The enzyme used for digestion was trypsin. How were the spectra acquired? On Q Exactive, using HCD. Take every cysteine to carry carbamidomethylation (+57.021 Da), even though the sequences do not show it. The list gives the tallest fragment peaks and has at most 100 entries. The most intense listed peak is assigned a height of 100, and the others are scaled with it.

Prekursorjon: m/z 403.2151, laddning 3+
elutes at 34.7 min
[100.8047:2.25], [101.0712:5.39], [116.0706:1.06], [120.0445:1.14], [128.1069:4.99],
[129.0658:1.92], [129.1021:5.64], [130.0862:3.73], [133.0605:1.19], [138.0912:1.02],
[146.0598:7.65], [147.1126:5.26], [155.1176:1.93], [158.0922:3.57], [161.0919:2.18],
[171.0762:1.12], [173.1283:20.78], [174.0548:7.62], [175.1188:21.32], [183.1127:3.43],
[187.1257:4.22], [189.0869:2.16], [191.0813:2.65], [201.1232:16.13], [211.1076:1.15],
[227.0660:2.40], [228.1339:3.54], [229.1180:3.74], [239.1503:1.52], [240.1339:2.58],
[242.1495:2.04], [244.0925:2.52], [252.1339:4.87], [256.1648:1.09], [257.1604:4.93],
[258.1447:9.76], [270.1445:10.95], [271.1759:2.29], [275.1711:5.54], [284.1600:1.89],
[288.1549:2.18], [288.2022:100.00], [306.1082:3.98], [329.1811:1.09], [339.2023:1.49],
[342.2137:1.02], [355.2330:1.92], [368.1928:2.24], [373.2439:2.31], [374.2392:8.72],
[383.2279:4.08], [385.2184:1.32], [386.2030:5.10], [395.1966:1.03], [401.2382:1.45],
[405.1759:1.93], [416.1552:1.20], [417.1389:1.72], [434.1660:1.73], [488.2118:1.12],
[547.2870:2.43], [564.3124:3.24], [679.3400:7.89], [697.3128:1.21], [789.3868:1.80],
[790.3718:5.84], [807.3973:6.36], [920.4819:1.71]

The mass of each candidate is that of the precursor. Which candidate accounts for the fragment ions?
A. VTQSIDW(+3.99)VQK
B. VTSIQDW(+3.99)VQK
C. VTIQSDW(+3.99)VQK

VTSIQDW(+3.99)VQK, listed as B. Counting the matched b and y ions gives 8 for A, 11 for B and 7 for C.

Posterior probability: 0.90
Fragment ions:
- 101.0712: Imm-Q
- 129.1021: y_1-H2O
- 130.0862: y_1-NH3
- 138.0912: y_2(2+)
- 147.1126: y_1
- 173.1283: a_2
- 183.1127: b_2-H2O
- 201.1232: b_2
- 257.1604: y_2-H2O
- 258.1447: y_2-NH3
- 270.1445: b_3-H2O
- 275.1711: y_2
- 288.1549: b_3
- 329.1811: internal SIQ
- 373.2439: a_4
- 374.2392: y_3
- 383.2279: b_4-H2O
- 395.1966: y_6-H2O(2+)
- 401.2382: b_4
- 405.1759: internal DW(+3.99)V
- 434.1660: internal QDW(+3.99)
- 547.2870: y_4-NH3
- 564.3124: y_4
- 679.3400: y_5
- 789.3868: y_6-H2O
- 790.3718: y_6-NH3
- 807.3973: y_6
- 920.4819: y_7